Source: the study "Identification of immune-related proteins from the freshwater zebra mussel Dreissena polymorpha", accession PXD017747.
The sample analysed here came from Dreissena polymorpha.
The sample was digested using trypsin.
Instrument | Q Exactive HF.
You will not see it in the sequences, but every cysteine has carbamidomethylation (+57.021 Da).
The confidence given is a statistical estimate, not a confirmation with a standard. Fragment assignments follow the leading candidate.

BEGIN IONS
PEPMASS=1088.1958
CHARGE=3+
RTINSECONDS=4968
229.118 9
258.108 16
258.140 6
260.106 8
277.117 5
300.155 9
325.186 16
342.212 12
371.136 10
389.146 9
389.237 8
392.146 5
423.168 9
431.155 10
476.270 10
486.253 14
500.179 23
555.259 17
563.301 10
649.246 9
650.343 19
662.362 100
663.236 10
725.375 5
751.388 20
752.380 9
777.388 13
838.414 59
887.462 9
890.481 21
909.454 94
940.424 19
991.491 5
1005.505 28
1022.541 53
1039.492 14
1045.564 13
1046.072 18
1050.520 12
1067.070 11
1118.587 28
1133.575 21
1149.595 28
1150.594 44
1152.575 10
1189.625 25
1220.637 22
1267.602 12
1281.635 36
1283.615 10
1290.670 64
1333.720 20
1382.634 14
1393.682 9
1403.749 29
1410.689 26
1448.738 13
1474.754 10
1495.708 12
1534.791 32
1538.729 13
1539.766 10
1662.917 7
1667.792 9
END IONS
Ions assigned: 389.237 is y3+ +LEK, 476.270 is y4+ +S, 563.301 is y5+ +S, 650.343 is y6+ +S, 751.388 is y7+ +T, 838.414 is y8+ +S, 909.454 is y9+ +A, 1022.541 is y10+ +I, 1150.594 is y11+ +Q, 1281.635 is y12+ +M, 1410.689 is y13+ +E, 1538.729 is y14+ +Q, 1667.792 is y15+ +E, 229.118 is b2+ +DI, 486.253 is b4+ +KE, 887.462 is b7+ +KLC, 1050.520 is b8+ +Y, 1149.595 is b9+ +V, 1220.637 is b10+ +A, 1333.720 is b11+ +L, 1448.738 is b12+ +D, 991.491 is b16++, 258.140 is y2-H2O+, 1005.505 is y10-NH3+, 1133.575 is y11-NH3+, 258.108 is int. EQ, 260.106 is int. MQ, 277.117 is int. FE, 300.155 is int. ALD, 371.136 is int. QEM-H2O, 389.146 is int. QEM, 392.146 is int. DFE, 423.168 is int. CYV
Best candidate: DIKEKLCYVALDFEQEMQIASTSSSLEK
Reliability: 99%
Explained intensity: 53% | Bonds covered: 21 of 27 | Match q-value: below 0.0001 | Protein match: Actin (DPMN_090958, A0A9D4QYS5) | Residues: 212-239 | Observed mass: 3261.566 Da | Stretches of unproven order: D1-I2, K3-E4, K5-C7, L26-K28